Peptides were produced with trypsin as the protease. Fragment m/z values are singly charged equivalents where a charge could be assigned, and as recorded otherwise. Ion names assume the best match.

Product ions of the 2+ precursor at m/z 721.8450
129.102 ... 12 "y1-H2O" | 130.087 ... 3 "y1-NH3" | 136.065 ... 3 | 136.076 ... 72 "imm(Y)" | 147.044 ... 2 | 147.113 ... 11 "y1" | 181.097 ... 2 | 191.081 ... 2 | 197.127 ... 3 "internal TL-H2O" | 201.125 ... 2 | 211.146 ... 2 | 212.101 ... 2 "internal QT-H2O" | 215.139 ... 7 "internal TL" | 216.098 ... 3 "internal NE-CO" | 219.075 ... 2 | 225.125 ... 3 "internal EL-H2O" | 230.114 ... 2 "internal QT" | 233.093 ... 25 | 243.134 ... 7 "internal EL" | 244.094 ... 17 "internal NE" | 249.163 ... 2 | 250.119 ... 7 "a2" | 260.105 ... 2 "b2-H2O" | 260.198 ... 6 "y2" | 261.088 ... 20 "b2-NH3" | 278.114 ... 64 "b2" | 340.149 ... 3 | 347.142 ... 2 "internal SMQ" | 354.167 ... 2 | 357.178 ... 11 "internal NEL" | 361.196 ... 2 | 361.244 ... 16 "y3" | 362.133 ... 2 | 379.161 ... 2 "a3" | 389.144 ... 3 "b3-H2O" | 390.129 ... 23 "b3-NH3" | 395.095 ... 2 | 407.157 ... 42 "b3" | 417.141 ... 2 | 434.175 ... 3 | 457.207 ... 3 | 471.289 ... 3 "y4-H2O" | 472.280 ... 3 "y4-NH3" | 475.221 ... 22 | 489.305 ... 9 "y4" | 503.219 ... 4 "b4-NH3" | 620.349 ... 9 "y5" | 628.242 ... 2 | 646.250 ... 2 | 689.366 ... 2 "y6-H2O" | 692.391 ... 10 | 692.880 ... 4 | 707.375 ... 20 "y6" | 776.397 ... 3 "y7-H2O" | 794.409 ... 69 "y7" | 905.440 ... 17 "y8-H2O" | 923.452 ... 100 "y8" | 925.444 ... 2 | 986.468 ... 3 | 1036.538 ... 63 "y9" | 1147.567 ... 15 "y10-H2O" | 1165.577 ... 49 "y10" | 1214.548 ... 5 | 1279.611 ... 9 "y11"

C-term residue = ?
That is lysine (K).

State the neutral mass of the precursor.
First m/z − 1.00728, then × 2: 1441.675 Da.

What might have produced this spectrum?
YNELESSMQTLK
Confidence: confident

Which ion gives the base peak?
For m/z 923.452, the assignment is y8: the last 8 residues (ESSMQTLK), charge 1+.

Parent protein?
GRIP and coiled-coil domain-containing protein 2-like isoform X1 (LOC113492738, A0A7E5VCZ7, Trichoplusia ni), residues 403 to 414.

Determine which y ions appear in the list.
y1, y2, y3, y4, y5, y6, y7, y8, y9, y10 and y11.

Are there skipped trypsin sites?
None.